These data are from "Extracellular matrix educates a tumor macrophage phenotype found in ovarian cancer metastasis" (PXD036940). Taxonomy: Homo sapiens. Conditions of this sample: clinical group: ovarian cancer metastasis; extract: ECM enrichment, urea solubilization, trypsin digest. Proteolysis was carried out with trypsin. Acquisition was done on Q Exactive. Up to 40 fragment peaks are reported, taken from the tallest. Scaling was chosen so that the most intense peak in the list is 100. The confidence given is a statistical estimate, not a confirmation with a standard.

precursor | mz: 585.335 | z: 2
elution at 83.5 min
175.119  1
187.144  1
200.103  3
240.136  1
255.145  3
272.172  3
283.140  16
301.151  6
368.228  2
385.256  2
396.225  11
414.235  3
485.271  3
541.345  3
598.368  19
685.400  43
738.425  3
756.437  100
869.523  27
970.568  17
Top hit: (carb)-GVTIASGGVLPR, 0.85
Theoretical neutral mass: 1168.6564 Da | Matched intensity: 99% | Bonds covered: 9 of 11 | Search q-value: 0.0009 | Protein match: Core histone macro-H2A.2 (MACROH2A2, Q9P0M6) | Protein's organism: Homo sapiens | Precursor neutral mass: 1168.655 Da
Fragment assignments: 175.12 (y1) | 200.10 (b2) | 255.15 (y2-17) | 272.17 (y2) | 283.14 (b3-18) | 301.15 (b3) | 368.23 (y3-17) | 385.26 (y3) | 396.23 (b4-18) | 414.24 (b4) | 485.27 (b5) | 541.35 (y5) | 598.37 (y6) | 685.40 (y7) | 738.43 (y8-18) | 756.44 (y8) | 869.52 (y9) | 970.57 (y10)